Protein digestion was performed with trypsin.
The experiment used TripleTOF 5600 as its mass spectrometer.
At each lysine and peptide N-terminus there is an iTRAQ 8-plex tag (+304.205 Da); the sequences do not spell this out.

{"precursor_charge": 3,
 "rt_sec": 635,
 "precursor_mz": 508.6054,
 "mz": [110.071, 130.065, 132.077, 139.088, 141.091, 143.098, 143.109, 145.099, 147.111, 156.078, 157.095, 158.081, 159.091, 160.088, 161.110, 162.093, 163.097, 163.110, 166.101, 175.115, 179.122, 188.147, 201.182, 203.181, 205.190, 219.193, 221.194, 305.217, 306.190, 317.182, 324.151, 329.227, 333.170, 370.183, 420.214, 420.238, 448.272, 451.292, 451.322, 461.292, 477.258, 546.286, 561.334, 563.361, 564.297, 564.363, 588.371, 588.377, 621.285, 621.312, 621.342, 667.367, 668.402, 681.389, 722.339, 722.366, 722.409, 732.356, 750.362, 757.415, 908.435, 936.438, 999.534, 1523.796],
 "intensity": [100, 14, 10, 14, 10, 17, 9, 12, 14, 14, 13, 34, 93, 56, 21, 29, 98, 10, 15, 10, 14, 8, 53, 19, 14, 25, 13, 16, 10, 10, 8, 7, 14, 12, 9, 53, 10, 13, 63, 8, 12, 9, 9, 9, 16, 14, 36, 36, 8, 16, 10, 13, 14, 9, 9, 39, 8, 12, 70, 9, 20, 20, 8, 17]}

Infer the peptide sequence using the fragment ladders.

At charge 3+, a precursor m/z of 508.6054 gives a neutral mass of 1522.794 Da.

b ions in order from the N-terminus, measured from a proton (1.007):
b1 420.238: +419.231 = D with the terminal +304.21
b2 477.258: +57.020 = G
b3 564.297: +87.039 = S
b4 621.312: +57.015 = G
b5 750.362: +129.050 = E
b6 936.438: +186.076 = W
The last b ion falls 569.35 short of MH+ minus water, which corresponds to a gap that fits H + K(+304.21) (order open)

These singly charged ions give only part of the sequence: DGSGEW[569.35].

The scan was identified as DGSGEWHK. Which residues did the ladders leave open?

569.35 Da is HK[iTRAQ8plex], whose residues add up to 569.359.
Its calculated mass is 1522.799 Da, and the precursor gives 1522.794.

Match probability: 99%
Fragment ions: imm H at 110.071; imm W at 159.091; b1 at 420.238; y1 at 451.322; b2 at 477.258; b3-H2O at 546.286; b3 at 564.297; y2 at 588.377; b4 at 621.312; a5 at 722.366; b5-H2O at 732.356; b5 at 750.362; y3-NH3 at 757.415; b6 at 936.438